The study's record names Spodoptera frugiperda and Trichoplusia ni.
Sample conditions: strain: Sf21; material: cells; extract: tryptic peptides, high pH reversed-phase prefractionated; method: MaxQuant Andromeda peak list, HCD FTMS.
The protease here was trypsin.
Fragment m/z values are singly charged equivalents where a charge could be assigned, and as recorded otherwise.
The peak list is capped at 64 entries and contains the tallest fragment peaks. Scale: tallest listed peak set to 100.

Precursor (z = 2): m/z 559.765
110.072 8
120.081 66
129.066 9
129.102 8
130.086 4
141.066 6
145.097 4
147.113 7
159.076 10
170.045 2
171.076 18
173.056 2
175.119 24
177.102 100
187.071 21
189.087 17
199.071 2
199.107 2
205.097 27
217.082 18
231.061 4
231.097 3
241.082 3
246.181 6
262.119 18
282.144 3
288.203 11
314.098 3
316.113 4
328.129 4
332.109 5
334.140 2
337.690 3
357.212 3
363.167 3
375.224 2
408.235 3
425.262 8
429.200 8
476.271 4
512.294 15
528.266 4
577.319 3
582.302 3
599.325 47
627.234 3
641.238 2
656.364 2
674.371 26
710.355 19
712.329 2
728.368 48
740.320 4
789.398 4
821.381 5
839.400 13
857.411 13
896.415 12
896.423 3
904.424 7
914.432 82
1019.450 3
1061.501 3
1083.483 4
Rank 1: GFGEESSHLR [very high, 99%]
Molecular formula: C47H71N15O17
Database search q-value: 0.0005
Measured neutral mass: 1117.515 Da
Residues whose order the peaks leave open: none
Matched peaks:
175.119 → y1
288.203 → y2
425.262 → y3
512.294 → y4
599.325 → y5
728.368 → y6
857.411 → y7
914.432 → y8
1061.501 → y9
205.097 → b2
262.119 → b3
408.235 → y3-NH3
582.302 → y5-NH3
710.355 → y6-H2O
839.400 → y7-H2O
896.423 → y8-H2O
177.102 → a2
159.076 → int GE-CO
187.071 → int GE
189.087 → int ES-CO
199.071 → int ES-H2O
217.082 → int ES
316.113 → int GEE
334.140 → int FGE
110.072 → H immonium
120.081 → F immonium